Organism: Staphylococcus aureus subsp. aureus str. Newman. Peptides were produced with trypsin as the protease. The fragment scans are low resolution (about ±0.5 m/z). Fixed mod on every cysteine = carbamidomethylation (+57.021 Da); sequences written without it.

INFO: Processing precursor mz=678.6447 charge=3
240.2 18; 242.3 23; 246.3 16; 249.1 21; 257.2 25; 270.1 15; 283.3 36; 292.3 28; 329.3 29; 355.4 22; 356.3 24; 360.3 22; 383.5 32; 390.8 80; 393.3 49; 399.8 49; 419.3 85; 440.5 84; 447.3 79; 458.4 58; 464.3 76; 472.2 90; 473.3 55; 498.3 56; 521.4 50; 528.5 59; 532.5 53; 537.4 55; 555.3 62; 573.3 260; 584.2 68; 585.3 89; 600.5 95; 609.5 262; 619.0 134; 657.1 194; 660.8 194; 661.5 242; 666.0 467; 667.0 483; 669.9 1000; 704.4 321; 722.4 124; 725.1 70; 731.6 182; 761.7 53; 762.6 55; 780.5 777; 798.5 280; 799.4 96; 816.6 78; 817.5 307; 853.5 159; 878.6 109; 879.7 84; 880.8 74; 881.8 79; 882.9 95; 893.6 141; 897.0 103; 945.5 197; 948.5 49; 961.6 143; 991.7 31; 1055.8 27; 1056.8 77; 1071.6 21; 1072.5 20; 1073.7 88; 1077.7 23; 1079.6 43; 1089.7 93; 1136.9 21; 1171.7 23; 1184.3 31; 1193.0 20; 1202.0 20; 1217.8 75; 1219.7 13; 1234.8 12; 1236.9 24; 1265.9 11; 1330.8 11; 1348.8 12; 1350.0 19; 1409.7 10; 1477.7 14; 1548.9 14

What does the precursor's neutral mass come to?
2032.912 Da. Working: subtract the proton mass 1.00728 from the m/z, then multiply by 3.

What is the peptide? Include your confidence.
HTTDELTYQQLMDESSK[Label:13C(6)15N(2)] (0.99)

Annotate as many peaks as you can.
{"y2": 242.3, "y3": 329.3, "y4": 458.4, "y5": 573.3, "y6": 704.4, "y7": 817.5, "y8": 945.5, "y9": 1073.7, "y9 2+": 537.4, "y10 2+": 619.0, "b5": 584.2, "b7": 798.5, "b7 2+": 399.8, "b8": 961.6, "b9": 1089.7, "b10": 1217.8, "b10 2+": 609.5, "b11": 1330.8, "b11 2+": 666.0, "b12 2+": 731.6, "b14 2+": 853.5, "b15 2+": 897.0, "y5-H2O": 555.3, "y8-H2O 2+": 464.3, "b7-H2O 2+": 390.8, "b8-H2O 2+": 472.2, "b9-H2O": 1071.6, "b10-H2O 2+": 600.5, "b11-H2O 2+": 657.1, "b12-H2O 2+": 722.4}

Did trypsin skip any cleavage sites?
There are none.